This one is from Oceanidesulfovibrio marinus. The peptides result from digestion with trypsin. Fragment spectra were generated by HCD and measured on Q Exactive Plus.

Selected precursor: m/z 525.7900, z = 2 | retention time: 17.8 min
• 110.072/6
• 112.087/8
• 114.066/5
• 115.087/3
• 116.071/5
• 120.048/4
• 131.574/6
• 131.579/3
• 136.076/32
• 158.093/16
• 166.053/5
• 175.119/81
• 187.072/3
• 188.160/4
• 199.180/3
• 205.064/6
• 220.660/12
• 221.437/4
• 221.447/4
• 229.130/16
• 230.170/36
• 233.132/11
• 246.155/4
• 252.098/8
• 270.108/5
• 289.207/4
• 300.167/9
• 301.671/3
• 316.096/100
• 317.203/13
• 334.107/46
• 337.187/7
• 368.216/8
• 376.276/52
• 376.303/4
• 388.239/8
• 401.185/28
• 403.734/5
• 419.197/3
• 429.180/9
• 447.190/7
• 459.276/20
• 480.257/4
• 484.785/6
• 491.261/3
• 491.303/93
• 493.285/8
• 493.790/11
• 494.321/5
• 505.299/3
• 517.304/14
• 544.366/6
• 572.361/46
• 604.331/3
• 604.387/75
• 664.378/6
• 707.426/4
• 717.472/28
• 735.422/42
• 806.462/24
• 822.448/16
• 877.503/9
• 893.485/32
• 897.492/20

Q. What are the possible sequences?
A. EGM[Oxidation]IIDK[TMT6plex] 99%

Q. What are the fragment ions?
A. 187.072 = b2, 230.170 = tag ion, 270.108 = b3-CH4SO, 316.096 = b3-H2O, 334.107 = b3, 376.276 = y1, 419.197 = a4, 429.180 = b4-H2O, 447.190 = b4, 491.303 = y2, 493.790 = precursor-CH4SO 2+, 604.387 = y3, 717.472 = y4

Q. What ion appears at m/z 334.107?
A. The peak at m/z 334.107 is b3: the first 3 residues (EGM), charge 1+.

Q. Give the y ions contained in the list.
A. y1, y2, y3 and y4.

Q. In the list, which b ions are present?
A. b2, b3 and b4.